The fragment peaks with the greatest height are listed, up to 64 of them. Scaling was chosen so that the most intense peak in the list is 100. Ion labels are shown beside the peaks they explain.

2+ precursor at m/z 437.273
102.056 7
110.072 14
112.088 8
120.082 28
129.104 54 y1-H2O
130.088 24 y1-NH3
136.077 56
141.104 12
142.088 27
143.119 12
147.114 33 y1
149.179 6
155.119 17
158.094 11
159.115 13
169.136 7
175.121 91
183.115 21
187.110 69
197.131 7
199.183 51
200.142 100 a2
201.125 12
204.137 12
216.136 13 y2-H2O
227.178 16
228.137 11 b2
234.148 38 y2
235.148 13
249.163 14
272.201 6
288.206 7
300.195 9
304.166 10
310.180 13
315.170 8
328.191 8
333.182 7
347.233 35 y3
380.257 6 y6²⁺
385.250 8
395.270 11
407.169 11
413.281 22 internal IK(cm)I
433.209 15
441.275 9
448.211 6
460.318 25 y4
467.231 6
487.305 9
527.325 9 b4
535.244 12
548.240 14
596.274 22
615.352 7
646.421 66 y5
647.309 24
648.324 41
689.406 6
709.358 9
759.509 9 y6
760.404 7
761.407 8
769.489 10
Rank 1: NIK(cm)IISK (moderate, 75%)

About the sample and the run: Sample organism: Sus scrofa. Proteins were proteolysed with trypsin. Instrument of acquisition: Orbitrap Fusion.